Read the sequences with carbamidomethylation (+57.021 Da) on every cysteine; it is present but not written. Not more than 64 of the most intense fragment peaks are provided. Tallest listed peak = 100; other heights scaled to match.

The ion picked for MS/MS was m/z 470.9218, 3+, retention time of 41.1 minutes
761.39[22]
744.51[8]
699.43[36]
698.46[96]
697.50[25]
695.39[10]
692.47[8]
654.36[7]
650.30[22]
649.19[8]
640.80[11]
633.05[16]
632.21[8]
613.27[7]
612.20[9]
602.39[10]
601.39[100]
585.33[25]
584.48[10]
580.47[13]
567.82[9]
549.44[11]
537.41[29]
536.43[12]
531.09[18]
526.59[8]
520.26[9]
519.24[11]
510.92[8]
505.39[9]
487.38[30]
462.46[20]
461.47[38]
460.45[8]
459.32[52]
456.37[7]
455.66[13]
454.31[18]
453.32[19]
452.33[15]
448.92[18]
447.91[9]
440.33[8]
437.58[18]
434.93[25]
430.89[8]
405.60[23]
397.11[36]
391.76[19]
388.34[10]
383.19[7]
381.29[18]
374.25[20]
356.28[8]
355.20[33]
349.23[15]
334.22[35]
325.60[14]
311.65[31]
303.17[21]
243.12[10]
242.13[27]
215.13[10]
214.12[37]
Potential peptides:
1. LTHANLCNINLK 99%
Calculated mass: 1409.7449 Da | Intensity explained: 24% | Bond coverage: 5 of 11 | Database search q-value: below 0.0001 | Precursor neutral mass: 1409.744 Da | Order not shown by the fragments: L1-L6, N10-L11
Peak identities: 325.60 [b6++] | 334.22 [b3-H2O+] | 374.25 [y3+] | 381.29 [y6++] | 487.38 [y4+] | 519.24 [b9++ or b5-H2O+] | 601.39 [y5+] | 602.39 [y5+ isotope] | 633.05 [b11++] | 650.30 [b6+] | 761.39 [y6+]

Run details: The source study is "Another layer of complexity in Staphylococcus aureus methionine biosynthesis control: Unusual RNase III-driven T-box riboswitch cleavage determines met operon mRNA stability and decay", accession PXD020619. Species: Staphylococcus aureus subsp. aureus str. Newman. The sample: strain: Newman; material: cells; medium: chemically defined medium without methionine; treatment: methionine addition after methionine deprivation; dose: 10 mM methionine; time: 60 min after methionine addition; method: Orbitrap Elite, label-free. The peptides come from proteins digested with trypsin. Fragmentation type: CID. The fragment scans are low resolution (about ±0.5 m/z).